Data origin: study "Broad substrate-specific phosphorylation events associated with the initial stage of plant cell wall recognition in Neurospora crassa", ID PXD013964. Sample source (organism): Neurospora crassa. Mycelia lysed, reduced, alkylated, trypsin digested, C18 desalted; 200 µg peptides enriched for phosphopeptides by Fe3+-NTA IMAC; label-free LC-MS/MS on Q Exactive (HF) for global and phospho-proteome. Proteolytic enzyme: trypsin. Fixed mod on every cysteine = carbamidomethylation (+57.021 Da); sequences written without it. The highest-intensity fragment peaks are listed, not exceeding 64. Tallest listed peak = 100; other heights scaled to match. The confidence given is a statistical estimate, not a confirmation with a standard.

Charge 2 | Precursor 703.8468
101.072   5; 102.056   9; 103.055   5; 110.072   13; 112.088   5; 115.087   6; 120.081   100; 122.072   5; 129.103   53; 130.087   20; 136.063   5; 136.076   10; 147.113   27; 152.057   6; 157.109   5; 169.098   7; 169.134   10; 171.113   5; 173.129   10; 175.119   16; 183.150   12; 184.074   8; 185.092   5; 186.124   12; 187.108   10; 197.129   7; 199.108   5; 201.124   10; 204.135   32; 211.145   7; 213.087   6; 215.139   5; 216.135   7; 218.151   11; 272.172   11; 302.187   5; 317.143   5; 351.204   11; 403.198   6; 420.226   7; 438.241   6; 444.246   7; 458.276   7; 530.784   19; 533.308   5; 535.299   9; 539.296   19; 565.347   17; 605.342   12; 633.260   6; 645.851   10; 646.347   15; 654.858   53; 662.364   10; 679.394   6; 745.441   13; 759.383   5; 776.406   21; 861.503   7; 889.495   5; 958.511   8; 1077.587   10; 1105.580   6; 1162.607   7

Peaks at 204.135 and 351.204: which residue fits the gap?
With a residue mass of 147.068, phenylalanine (F) matches the gap of 147.069.

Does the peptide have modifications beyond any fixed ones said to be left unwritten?
Yes, modified as follows: phosphorylation on S9.

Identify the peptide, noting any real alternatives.
RTSLFGNLS[Phospho]FGK (very strong)

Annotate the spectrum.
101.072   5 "n/a"; 102.056   9 "n/a"; 103.055   5 "n/a"; 110.072   13 "n/a"; 112.088   5 "immonium R-NH3"; 115.087   6 "n/a"; 120.081   100 "immonium F"; 122.072   5 "n/a"; 129.103   53 "y(1)-H2O"; 130.087   20 "y(1)-NH3"; 136.063   5 "n/a"; 136.076   10 "n/a"; 147.113   27 "y(1)"; 152.057   6 "n/a"; 157.109   5 "n/a"; 169.098   7 "n/a"; 169.134   10 "n/a"; 171.113   5 "n/a"; 173.129   10 "internal-SL-CO"; 175.119   16 "n/a"; 183.150   12 "n/a"; 184.074   8 "n/a"; 185.092   5 "n/a"; 186.124   12 "y(2)-H2O"; 187.108   10 "y(2)-NH3"; 197.129   7 "n/a"; 199.108   5 "n/a"; 201.124   10 "internal-SL"; 204.135   32 "y(2)"; 211.145   7 "n/a"; 213.087   6 "n/a"; 215.139   5 "n/a"; 216.135   7 "n/a"; 218.151   11 "n/a"; 272.172   11 "n/a"; 302.187   5 "n/a"; 317.143   5 "n/a"; 351.204   11 "y(3)"; 403.198   6 "n/a"; 420.226   7 "y(4)-H3PO4"; 438.241   6 "n/a"; 444.246   7 "n/a"; 458.276   7 "b(4)"; 530.784   19 "n/a"; 533.308   5 "y(5)-H3PO4"; 535.299   9 "n/a"; 539.296   19 "n/a"; 565.347   17 "n/a"; 605.342   12 "b(5)"; 633.260   6 "n/a"; 645.851   10 "n/a"; 646.347   15 "n/a"; 654.858   53 "parent-H3PO4++"; 662.364   10 "b(6)"; 679.394   6 "n/a"; 745.441   13 "n/a"; 759.383   5 "b(7)-NH3"; 776.406   21 "b(7)"; 861.503   7 "a(8)"; 889.495   5 "b(8)"; 958.511   8 "b(9)-H3PO4"; 1077.587   10 "n/a"; 1105.580   6 "b(10)-H3PO4"; 1162.607   7 "b(11)-H3PO4"

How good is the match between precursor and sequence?
Referenced to the computed m/z of 703.8450, the error is +2.5 ppm.